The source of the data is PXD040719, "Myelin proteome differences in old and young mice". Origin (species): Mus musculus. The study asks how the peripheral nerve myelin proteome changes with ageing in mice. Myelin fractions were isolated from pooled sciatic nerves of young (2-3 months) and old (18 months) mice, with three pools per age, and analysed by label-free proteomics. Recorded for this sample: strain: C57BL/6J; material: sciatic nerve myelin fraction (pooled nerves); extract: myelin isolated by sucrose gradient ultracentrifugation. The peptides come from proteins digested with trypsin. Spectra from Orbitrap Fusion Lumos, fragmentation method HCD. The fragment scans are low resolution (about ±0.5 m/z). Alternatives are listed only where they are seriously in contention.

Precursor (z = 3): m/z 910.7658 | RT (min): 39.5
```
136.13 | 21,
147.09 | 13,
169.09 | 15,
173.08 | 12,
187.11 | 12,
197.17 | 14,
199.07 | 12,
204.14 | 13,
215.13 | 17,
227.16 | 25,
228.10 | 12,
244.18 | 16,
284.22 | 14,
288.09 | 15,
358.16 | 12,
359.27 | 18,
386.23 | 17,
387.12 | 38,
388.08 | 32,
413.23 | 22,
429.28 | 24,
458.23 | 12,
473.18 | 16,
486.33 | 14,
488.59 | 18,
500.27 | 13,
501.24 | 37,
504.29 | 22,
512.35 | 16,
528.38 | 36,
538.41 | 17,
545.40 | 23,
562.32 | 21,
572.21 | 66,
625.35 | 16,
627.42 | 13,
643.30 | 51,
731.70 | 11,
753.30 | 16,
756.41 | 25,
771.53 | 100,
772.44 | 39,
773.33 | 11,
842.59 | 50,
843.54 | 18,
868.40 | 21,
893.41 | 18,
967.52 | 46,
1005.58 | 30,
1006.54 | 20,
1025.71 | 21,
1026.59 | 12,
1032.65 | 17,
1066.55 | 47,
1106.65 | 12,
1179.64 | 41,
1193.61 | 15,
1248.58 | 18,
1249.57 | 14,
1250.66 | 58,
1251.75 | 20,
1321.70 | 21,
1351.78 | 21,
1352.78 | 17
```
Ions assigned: 147.09: y1, 545.40: y5, 771.53: y7, 842.59: y8, 1005.58: y9, 1106.65: y10, 1193.61: y11, 1250.66: y12, 1351.78: y13, 215.13: b2, 387.12: b4, 486.33: b5, 1179.64: b11, 528.38: y5-NH3, 197.17: b2-H2O, 1248.58: b12-H2O, 187.11: a2, 244.18: a3, 359.27: y3 or a4, 136.13: Imm-Y, 772.44: y7 M+1, 843.54: y8 M+1, 1006.54: y9 M+1, 1251.75: y12 M+1, 1352.78: y13 M+1
Potential peptides: {"VDGDVCSLNEFSITGSTYAPEGEVLK": "99%"}
Precursor error: +0.5 ppm
Share of listed intensity explained: 45%
Cleavages seen: 13 of 25
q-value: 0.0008
Precursor neutral mass: 2729.276 Da